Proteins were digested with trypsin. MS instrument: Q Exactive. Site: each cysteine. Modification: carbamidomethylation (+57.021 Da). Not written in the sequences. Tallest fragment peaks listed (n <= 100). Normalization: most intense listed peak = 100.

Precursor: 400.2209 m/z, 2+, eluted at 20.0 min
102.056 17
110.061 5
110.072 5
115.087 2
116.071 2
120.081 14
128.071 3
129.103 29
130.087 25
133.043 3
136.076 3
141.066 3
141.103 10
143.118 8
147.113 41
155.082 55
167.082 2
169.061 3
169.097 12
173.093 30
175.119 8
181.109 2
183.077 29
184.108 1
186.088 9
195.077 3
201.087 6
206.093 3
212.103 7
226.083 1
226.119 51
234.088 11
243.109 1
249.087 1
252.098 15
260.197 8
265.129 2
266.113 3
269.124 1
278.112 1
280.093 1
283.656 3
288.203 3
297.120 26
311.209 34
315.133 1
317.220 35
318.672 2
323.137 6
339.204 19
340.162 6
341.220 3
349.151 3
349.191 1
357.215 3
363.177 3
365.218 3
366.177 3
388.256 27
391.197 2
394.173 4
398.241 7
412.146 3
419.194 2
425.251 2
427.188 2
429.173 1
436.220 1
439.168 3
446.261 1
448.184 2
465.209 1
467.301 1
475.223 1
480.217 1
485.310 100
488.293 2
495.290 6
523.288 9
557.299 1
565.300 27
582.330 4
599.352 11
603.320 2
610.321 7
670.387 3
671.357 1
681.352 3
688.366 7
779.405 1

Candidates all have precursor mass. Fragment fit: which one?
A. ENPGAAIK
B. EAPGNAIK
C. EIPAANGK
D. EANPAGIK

Select D (EANPAGIK).

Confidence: almost certain
Annotated peaks: 147.113 y1, 260.197 y2, 317.220 y3, 388.256 y4, 485.310 y5, 599.352 y6, 670.387 y7, 201.087 b2, 315.133 b3, 129.103 y1-H2O, 130.087 y1-NH3, 582.330 y6-NH3, 183.077 b2-H2O, 297.120 b3-H2O, 394.173 b4-H2O, 465.209 b5-H2O, 102.056 a1, 173.093 a2, 141.103 internal-PA-CO, 169.097 internal-PA, 184.108 internal-NP-CO, 186.088 internal-AN, 212.103 internal-NP, 226.119 internal-PAG, 339.204 internal-PAGI, 340.162 internal-NPAG